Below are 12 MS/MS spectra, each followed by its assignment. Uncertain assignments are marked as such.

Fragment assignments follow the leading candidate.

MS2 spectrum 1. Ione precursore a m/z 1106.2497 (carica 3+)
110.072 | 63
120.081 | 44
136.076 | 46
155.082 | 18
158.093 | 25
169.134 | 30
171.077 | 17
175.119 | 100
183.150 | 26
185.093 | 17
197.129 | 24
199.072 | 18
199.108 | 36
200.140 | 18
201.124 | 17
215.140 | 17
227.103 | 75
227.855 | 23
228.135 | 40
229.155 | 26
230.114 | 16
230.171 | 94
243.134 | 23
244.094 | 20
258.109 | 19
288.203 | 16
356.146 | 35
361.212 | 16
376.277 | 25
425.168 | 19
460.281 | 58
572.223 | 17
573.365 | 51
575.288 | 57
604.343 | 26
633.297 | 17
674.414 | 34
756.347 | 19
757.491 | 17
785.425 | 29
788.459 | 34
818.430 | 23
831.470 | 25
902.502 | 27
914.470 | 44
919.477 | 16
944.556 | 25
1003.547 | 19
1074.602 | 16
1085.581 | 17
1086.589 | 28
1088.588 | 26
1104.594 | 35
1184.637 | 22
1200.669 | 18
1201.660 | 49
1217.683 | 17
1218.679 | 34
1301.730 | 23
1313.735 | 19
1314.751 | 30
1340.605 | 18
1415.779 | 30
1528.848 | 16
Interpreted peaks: 175.119 = y1 | 288.203 = y2 | 604.343 = y6 | 831.470 = y8 | 944.556 = y9 | 1201.660 = y11 | 361.212 = b1 | 460.281 = b2 | 573.365 = b3 | 674.414 = b4 | 788.459 = b5 | 902.502 = b6 | 1003.547 = b7 | 1104.594 = b8 | 1217.683 = b9 | 158.093 = y1-NH3 | 1184.637 = y11-NH3 | 1086.589 = b8-H2O | 230.114 = int(SAA) | 356.146 = int(PEE) | 572.223 = int(PEESE) | 230.171 = tag ion | 1218.679 = b9 iso1
Leading candidate: [+229.1629]-MVITNNTTLPEESELNVQELNLSSAALR selected as M+1 (confidence 98%)

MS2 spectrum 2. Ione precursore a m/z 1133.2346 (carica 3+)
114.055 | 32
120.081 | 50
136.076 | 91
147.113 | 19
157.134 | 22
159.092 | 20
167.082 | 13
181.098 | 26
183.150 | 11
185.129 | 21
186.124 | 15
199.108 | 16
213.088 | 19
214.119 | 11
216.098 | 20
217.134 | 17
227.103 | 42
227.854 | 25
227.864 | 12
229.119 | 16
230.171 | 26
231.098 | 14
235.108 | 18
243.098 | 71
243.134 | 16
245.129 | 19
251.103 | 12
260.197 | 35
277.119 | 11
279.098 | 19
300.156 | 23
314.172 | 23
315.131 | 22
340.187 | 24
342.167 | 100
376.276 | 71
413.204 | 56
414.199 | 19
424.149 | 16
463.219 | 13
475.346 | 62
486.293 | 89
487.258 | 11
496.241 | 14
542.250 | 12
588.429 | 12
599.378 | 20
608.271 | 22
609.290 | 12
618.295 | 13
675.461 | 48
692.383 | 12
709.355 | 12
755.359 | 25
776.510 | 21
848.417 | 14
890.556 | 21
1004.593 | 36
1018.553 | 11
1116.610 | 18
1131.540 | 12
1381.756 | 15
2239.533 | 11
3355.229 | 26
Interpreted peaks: 376.276 = y1 | 475.346 = y2 | 588.429 = y3 | 675.461 = y4 | 776.510 = y5 | 890.556 = y6 | 1004.593 = y7 | 1381.756 = y10 | 185.129 = b2 | 463.219 = b4 | 709.355 = b6 | 157.134 = a2 | 300.156 = int(AID) | 487.258 = int(PFIE) | 618.295 = int(PFIEM) | 120.081 = imm. F | 136.076 = imm. Y | 230.171 = tag ion
Leading candidate: ALYDFVDNNPFIEMYAIDYVNNTSIVK[+229.1629] (confidence 90%)
Precursor error: +0.8 ppm
Organism: Drosophila melanogaster

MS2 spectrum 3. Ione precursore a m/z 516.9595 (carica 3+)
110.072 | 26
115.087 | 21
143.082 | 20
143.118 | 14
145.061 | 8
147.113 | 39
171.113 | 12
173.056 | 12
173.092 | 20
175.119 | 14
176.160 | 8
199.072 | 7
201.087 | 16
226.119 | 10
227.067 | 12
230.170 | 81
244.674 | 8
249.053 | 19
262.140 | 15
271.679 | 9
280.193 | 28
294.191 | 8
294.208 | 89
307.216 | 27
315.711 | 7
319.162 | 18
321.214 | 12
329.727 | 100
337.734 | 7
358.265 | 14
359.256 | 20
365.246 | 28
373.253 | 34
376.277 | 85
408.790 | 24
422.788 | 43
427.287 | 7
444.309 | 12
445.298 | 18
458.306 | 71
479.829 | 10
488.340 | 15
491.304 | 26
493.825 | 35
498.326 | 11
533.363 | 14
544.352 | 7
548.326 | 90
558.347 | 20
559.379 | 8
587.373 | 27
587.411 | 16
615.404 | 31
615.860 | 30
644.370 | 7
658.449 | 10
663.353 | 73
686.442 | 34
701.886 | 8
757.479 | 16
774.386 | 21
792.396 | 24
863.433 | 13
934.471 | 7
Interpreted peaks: 376.277 = y1 | 491.304 = y2 | 548.326 = y3 | 663.353 = y4 | 792.396 = y5 | 863.433 = y6 | 934.471 = y7 | 445.298 = b2 | 615.404 = b4 | 686.442 = b5 | 757.479 = b6 | 358.265 = y1-H2O | 774.386 = y5-H2O | 427.287 = b2-H2O | 498.326 = b3-H2O | 488.340 = a3 | 587.411 = a4 | 658.449 = a5 | 230.170 = tag ion
Leading candidate: K[+229.1629]SAVAAEDGDK[+229.1629] (confidence 60%); else [+229.1629]-KSAVAAEDGDK[+229.1629] (confidence 40%)
Organism: Drosophila melanogaster

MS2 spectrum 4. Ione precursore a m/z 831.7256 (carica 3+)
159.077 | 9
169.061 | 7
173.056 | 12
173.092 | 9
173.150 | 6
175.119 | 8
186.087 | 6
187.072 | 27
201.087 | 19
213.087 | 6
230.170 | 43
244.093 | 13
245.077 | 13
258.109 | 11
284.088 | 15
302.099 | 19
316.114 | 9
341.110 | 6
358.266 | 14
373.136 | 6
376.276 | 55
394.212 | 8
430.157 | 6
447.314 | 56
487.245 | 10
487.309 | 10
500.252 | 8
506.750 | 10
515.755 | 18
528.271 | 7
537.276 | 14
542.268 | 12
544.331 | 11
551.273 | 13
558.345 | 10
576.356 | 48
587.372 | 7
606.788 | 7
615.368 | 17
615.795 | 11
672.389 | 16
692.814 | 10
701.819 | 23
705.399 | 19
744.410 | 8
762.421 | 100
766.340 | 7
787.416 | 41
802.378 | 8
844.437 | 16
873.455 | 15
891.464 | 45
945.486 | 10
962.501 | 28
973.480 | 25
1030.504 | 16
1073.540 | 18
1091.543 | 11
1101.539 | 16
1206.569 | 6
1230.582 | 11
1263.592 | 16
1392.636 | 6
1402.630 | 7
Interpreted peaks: 376.276 = y1 | 447.314 = y2 | 576.356 = y3 | 705.399 = y4 | 762.421 = y5 | 891.464 = y6 | 962.501 = y7 | 1091.543 = y8 | 1206.569 = y9 | 1263.592 = y10 | 1392.636 = y11 | 487.309 = b2 | 544.331 = b3 | 615.368 = b4 | 672.389 = b5 | 787.416 = b6 | 394.212 = b6^2+ | 844.437 = b7 | 973.480 = b8 | 487.245 = b8^2+ | 1030.504 = b9 | 515.755 = b9^2+ | 1101.539 = b10 | 551.273 = b10^2+ | 1230.582 = b11 | 615.795 = b11^2+ | 1402.630 = b13 | 701.819 = b13^2+ | 766.340 = b14^2+ | 358.266 = y1-H2O | 558.345 = y3-H2O | 744.410 = y5-H2O | 873.455 = y6-H2O | 1073.540 = y8-H2O | 537.276 = y8-H2O^2+ | 506.750 = b9-H2O^2+ | 542.268 = b10-H2O^2+ | 606.788 = b11-H2O^2+ | 692.814 = b13-H2O^2+ | 587.372 = a4 | 945.486 = a8 | 159.077 = int(EG-CO) | 169.061 = int(EG-H2O) | 173.056 = int(GD) | 173.092 = int(AE-CO) | 186.087 = int(GAG) | 187.072 = int(EG) | 201.087 = int(AE) | 244.093 = int(AGD) | 245.077 = int(DE) | 258.109 = int(EGA) | 284.088 = int(DGE-H2O) | 302.099 = int(DGE) | 316.114 = int(DEA) | 373.136 = int(AEGD) | 230.170 = tag ion
Leading candidate: K[+229.1629]EGAGDGEGAEGDEAEGEEAK[+229.1629] (confidence 98%)
Precursor error: -0.3 ppm

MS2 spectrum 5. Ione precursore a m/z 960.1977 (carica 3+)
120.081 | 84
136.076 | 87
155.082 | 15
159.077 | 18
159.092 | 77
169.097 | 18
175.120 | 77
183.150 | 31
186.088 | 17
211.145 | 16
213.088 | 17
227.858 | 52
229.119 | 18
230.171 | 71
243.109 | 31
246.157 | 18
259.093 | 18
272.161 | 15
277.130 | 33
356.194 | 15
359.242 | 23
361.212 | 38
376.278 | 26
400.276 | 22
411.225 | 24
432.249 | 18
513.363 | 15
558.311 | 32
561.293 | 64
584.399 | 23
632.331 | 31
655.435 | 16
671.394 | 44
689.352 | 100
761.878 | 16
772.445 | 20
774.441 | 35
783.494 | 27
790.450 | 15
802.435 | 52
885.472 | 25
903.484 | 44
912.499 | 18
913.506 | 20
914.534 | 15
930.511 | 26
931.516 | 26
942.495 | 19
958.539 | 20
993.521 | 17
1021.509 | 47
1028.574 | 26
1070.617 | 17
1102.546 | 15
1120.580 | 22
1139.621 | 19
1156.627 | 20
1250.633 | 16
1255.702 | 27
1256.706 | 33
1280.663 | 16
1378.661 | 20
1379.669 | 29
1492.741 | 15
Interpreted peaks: 175.120 = y1 | 790.450 = y6 | 400.276 = b2 | 513.363 = b3 | 584.399 = b4 | 655.435 = b5 | 783.494 = b6 | 914.534 = b7 | 1070.617 = b9 | 120.081 = imm. F | 136.076 = imm. Y | 230.171 = tag ion
Leading candidate: [+229.1629]-IGIAAQMVGLAQGTFDATIPYLLER selected as M+1 (confidence 90%)

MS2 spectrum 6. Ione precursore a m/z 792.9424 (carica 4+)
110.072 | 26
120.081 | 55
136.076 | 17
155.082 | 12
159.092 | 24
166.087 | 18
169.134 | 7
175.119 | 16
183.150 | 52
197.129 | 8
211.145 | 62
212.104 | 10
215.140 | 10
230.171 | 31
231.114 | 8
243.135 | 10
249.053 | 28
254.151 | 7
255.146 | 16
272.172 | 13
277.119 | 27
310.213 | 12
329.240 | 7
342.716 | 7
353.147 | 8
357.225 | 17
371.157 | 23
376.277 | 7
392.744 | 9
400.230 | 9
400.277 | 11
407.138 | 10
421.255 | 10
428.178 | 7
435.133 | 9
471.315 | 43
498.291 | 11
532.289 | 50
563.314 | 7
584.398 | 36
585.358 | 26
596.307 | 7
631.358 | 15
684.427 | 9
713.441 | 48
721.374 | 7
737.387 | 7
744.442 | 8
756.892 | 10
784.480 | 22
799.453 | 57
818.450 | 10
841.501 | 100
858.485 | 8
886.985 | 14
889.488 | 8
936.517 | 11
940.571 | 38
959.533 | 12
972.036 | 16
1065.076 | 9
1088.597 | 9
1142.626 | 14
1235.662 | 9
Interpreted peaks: 166.087 = y1 | 329.240 = b1 | 400.277 = b2 | 471.315 = b3 | 584.398 = b4 | 713.441 = b5 | 784.480 = b6 | 841.501 = b7 | 940.571 = b8 | 277.119 = y2-H2O | 254.151 = int(GVP) | 310.213 = int(VPI) | 371.157 = int(PGTD) | 428.178 = int(PGTDG) | 120.081 = imm. F | 230.171 = tag ion
Leading candidate: [+229.1629]-VAAIEAGVPIVPGTDGPVTTK[+229.1629]EEALEF (confidence 90%)
Precursor error: +1.1 ppm
Organism: Drosophila melanogaster
Cleavage: one end was not made by the enzyme

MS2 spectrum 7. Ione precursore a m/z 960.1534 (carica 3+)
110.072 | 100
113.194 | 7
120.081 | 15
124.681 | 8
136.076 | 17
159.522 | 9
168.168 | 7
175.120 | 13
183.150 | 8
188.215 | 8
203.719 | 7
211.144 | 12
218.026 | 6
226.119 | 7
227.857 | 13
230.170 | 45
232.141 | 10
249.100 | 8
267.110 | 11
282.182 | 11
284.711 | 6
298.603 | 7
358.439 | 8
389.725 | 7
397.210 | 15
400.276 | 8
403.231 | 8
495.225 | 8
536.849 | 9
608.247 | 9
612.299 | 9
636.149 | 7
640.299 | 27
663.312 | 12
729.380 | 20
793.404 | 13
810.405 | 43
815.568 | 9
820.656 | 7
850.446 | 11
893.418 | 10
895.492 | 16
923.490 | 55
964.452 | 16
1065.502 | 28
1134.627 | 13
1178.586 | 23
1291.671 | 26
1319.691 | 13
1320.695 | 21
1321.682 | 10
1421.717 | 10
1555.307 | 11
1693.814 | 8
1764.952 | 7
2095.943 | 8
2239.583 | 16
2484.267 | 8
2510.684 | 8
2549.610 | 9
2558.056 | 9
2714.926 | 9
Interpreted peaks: 175.120 = y1 | 232.141 = y2 | 608.247 = y5 | 893.418 = y8 | 964.452 = y9 | 1065.502 = y10 | 1178.586 = y11 | 1291.671 = y12 | 640.299 = b3 | 810.405 = b5 | 923.490 = b6 | 1319.691 = b10 | 793.404 = b12^2+ | 612.299 = a3 | 895.492 = a6 | 183.150 = int(LP-CO) | 211.144 = int(LP) | 249.100 = int(HE-H2O) | 267.110 = int(HE) | 282.182 = int(PLA) | 397.210 = int(PLAD) | 495.225 = int(DHEL) | 663.312 = int(PLADHE) | 110.072 = imm. H | 136.076 = imm. Y | 230.170 = tag ion | 1320.695 = b10 iso1
Leading candidate: [+229.1629]-SYC[+57.0215]IGLPLADHELLTATAIC[+57.0215]SEGR selected as M+2 (confidence 99%)
Organism: Drosophila melanogaster

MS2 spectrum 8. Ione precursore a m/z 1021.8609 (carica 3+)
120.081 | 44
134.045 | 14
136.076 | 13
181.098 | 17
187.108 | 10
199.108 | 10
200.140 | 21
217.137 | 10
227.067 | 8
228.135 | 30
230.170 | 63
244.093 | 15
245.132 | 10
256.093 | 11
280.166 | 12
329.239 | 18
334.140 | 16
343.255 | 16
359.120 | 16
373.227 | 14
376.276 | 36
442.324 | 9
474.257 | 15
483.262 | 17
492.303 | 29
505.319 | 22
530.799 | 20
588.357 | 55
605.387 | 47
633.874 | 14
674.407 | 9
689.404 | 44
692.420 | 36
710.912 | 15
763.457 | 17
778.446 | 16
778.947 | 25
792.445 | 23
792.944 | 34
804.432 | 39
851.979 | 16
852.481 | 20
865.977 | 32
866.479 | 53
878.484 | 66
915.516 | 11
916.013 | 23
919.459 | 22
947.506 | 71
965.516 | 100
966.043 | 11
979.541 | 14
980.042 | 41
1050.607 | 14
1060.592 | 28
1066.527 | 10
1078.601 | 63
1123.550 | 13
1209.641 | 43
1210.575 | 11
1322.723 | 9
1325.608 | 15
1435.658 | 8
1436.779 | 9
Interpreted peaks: 134.045 = y1 | 343.255 = b1 | 442.324 = b2 | 633.874 = b11^2+ | 710.912 = b13^2+ | 792.445 = b14^2+ | 865.977 = b15^2+ | 915.516 = b16^2+ | 979.541 = b17^2+ | 1078.601 = b19^2+ | 359.120 = y3-H2O | 1210.575 = y22-NH3^2+ | 120.081 = imm. F | 136.076 = imm. Y | 230.170 = tag ion | 792.944 = b14^2+ iso1 | 866.479 = b15^2+ iso1 | 916.013 = b16^2+ iso1
Leading candidate: [+229.1629]-LVAGGSRPEGLPGYFVQPTVFADVQDD (confidence 90%)
Precursor error: +1.8 ppm
Cleavage: one end was not made by the enzyme

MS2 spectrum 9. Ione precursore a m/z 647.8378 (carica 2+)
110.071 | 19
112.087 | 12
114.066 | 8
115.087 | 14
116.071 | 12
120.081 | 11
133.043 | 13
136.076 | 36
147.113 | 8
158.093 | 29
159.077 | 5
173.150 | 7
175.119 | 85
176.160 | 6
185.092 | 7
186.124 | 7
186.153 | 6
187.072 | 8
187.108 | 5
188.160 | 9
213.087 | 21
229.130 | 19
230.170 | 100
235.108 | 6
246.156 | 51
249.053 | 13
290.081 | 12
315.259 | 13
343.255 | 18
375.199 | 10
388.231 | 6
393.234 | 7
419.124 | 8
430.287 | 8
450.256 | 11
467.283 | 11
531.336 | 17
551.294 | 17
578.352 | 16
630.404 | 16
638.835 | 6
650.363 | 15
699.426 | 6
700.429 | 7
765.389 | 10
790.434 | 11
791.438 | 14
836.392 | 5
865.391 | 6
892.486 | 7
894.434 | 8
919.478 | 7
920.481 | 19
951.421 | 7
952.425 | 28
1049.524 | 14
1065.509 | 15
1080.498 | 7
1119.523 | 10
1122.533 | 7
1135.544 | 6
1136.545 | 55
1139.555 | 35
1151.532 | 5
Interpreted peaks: 175.119 = y1 | 246.156 = y2 | 375.199 = y3 | 951.421 = y8 | 343.255 = b1 | 430.287 = b2 | 531.336 = b3 | 630.404 = b4 | 790.434 = b5 | 919.478 = b6 | 158.093 = y1-NH3 | 229.130 = y2-NH3 | 315.259 = a1 | 419.124 = int(C[+57.0215]EE) | 112.087 = imm. R-NH3 | 133.043 = imm. C(cam) | 230.170 = tag ion | 791.438 = b5 iso1 | 920.481 = b6 iso1 | 952.425 = y8 iso1
Leading candidate: [+229.1629]-LSTVC[+57.0215]EEAR selected as M+1 (confidence 99%)
Organism: Drosophila melanogaster

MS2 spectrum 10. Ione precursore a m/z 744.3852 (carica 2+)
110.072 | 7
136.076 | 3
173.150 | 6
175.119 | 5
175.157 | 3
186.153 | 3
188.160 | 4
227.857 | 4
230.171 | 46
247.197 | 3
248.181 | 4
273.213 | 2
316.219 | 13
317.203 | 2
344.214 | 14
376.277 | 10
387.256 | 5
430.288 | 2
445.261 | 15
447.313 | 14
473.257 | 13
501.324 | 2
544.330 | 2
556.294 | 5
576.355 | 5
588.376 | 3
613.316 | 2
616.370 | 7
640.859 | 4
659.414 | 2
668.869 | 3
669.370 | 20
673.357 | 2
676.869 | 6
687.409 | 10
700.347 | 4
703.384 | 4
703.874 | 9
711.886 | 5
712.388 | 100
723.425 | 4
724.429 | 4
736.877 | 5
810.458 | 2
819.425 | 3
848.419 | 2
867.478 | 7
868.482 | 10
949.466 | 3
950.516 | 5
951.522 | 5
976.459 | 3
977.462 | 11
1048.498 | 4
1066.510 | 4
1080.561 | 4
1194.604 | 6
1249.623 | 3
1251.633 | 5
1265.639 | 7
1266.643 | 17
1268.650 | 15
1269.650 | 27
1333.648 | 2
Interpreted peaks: 376.277 = y1 | 447.313 = y2 | 576.355 = y3 | 723.425 = y4 | 810.458 = y5 | 867.478 = y6 | 344.214 = b1 | 473.257 = b2 | 430.288 = y2-NH3 | 950.516 = y7-CH4SO | 556.294 = b3-CH4SO | 613.316 = b4-CH4SO | 700.347 = b5-CH4SO | 976.459 = b7-CH4SO | 316.219 = a1 | 445.261 = a2 | 711.886 = precursor-CH4SO^2+ | 230.171 = tag ion | 712.388 = precursor-CH4SO^2+ iso1 | 724.429 = y4 iso1 | 868.482 = y6 iso1 | 951.522 = y7-CH4SO iso1 | 977.462 = b7-CH4SO iso1
Leading candidate: [+229.1629]-NEM[+15.9949]GSFEAK[+229.1629] selected as M+1 (confidence 99%)
Organism: Drosophila melanogaster

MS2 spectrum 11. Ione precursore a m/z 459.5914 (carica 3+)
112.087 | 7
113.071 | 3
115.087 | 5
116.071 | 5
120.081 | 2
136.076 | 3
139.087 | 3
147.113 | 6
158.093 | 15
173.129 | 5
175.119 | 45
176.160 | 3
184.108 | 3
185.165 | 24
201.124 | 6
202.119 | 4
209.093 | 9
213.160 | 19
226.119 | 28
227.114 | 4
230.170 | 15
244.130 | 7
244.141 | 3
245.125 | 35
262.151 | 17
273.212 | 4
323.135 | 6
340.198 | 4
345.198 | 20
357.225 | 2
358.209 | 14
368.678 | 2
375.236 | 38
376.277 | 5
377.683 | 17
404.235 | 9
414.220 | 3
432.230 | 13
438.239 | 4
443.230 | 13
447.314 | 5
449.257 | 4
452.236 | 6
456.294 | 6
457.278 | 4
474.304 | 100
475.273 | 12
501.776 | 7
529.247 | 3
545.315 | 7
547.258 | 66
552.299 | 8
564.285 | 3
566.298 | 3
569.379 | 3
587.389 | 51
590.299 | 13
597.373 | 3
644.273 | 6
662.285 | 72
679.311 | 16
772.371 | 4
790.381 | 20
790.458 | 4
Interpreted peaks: 175.119 = y1 | 262.151 = y2 | 375.236 = y3 | 474.304 = y4 | 587.389 = y5 | 790.381 = b5 | 452.236 = b6^2+ | 158.093 = y1-NH3 | 244.141 = y2-H2O | 245.125 = y2-NH3 | 357.225 = y3-H2O | 358.209 = y3-NH3 | 456.294 = y4-H2O | 457.278 = y4-NH3 | 569.379 = y5-H2O | 772.371 = b5-H2O | 443.230 = b6-H2O^2+ | 173.129 = int(LS-CO) | 185.165 = int(IV-CO) | 201.124 = int(LS) | 213.160 = int(IV) | 112.087 = imm. R-NH3 | 230.170 = tag ion
Leading candidate: DSDDK[+229.1629]IVLSR (confidence 99%)
Precursor error: +1.0 ppm

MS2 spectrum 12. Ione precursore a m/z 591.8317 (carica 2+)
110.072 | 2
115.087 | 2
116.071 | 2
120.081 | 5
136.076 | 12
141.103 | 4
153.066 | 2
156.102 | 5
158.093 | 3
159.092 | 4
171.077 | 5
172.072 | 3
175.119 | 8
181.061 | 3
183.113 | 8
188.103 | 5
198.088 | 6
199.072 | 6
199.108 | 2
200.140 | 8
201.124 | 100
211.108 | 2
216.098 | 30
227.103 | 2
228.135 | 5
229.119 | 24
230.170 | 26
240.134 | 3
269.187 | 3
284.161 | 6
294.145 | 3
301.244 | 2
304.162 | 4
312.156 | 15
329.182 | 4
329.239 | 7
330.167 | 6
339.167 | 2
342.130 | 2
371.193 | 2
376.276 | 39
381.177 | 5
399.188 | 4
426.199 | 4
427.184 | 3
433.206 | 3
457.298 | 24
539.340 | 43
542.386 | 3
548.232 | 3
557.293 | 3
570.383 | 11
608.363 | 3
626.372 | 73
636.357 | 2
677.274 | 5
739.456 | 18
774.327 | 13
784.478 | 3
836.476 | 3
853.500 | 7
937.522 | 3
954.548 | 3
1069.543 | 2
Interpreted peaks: 376.276 = y1 | 539.340 = y2 | 626.372 = y3 | 739.456 = y4 | 853.500 = y5 | 954.548 = y6 | 229.119 = b2 | 330.167 = b3 | 557.293 = b5 | 608.363 = y3-H2O | 836.476 = y5-NH3 | 937.522 = y6-NH3 | 211.108 = b2-H2O | 312.156 = b3-H2O | 426.199 = b4-H2O | 427.184 = b4-NH3 | 201.124 = a2 | 188.103 = int(TN-CO) | 198.088 = int(TN-H2O) | 200.140 = int(NL-CO) | 216.098 = int(TN) | 228.135 = int(NL) | 329.182 = int(ITN) | 136.076 = imm. Y | 230.170 = tag ion
Leading candidate: DITNLSYK[+229.1629] (confidence 99%)
Precursor error: -0.5 ppm
Organism: Drosophila melanogaster

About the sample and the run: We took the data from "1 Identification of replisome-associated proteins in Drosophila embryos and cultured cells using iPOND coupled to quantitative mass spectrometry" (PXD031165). In terms of species, the sample is from Drosophila melanogaster. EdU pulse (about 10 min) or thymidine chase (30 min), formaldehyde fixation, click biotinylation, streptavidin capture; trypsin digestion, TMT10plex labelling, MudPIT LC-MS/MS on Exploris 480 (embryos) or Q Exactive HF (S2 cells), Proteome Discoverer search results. Experimental condition: extract: iPOND streptavidin pull-down of EdU-labelled nascent chromatin; multiplexed conditions: EdU pulse and thymidine chase replicates. The protease used was trypsin. Acquired with HCD fragmentation.